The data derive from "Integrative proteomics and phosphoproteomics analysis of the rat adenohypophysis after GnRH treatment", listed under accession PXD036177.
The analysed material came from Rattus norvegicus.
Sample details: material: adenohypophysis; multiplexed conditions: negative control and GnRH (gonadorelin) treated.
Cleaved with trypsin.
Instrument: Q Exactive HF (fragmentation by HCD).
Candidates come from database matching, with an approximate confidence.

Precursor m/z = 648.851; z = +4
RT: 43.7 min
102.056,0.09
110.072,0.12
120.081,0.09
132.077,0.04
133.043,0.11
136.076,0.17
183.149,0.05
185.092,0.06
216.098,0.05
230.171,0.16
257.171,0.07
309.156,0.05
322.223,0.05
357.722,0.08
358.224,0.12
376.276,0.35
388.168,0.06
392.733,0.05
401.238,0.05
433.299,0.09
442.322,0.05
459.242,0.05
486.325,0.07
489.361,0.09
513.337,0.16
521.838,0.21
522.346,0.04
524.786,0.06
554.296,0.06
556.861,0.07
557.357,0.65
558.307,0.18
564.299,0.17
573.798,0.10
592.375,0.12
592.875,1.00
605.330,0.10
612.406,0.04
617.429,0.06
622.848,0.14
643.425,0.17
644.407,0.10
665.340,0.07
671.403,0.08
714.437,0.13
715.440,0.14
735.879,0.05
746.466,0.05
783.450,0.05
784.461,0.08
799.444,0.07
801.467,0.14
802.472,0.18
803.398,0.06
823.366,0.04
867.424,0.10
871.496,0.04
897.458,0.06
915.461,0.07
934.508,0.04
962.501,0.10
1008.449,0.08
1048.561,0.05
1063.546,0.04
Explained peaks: 102.056 imm E, 120.081 imm F, 230.171 tag ion, 376.276 y1, 459.242 b2, 489.361 y2, 617.429 y3, 665.340 b8^2, 746.466 y4, 803.398 b10^2, 867.424 b11^2, 915.461 b12-NH3^2
Peptide matches: {"[+229.1629]-NDPDDGK[+229.1629]EFEQIEQLK[+229.1629]": 0.90}
Elemental formula: C105[13C]12H185N24[15N]3O38
Calculated monoisotopic mass: 2591.3687 Da
From protein: Embigin (Emb, O88775)
Taxon: Rattus norvegicus
Stretches of unproven order: N1-D2, P3-E8, F9-E10